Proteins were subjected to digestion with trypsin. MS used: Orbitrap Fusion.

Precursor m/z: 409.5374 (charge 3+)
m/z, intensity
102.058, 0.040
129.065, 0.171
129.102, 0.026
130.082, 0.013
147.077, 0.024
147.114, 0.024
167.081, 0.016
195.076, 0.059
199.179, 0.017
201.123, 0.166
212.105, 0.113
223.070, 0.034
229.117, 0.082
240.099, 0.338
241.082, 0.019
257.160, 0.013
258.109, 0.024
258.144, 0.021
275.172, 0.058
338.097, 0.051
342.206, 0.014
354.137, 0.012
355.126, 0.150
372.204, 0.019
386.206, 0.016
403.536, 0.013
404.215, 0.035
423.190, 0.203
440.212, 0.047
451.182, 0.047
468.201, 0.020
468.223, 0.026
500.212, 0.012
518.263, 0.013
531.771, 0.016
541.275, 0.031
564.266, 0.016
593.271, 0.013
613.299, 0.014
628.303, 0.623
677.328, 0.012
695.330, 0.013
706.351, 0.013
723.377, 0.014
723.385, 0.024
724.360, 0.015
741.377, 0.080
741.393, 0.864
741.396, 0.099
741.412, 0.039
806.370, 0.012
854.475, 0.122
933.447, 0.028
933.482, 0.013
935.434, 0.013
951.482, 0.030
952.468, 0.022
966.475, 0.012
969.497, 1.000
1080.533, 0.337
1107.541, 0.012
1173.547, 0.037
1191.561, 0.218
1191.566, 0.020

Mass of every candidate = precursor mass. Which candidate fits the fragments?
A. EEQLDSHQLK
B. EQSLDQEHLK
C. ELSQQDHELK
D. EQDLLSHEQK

(D)
The number of matched b and y ions is 1 for A, 3 for B, 1 for C and 9 for D.

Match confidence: 99%
Ion assignments: 969.497 y8; 741.393 y6; 628.303 y5; 240.099 b2-H2O; 1080.533 y9-NH3; 201.123 internal LS; 355.126 b3-H2O; 854.475 y7; 229.117 internal DL; 275.172 y2; 404.215 y3; 541.275 y4; 951.482 y8-H2O; 129.102 y1-H2O; 147.114 y1; 258.109 b2; 952.468 y8-NH3; 258.144 y2-NH3; 241.082 b2-NH3; 386.206 y3-H2O; 724.360 y6-NH3; 342.206 internal DLL; 723.377 y6-H2O; 257.160 y2-H2O; 403.536 precursor-H2O+++; 806.370 b7-NH3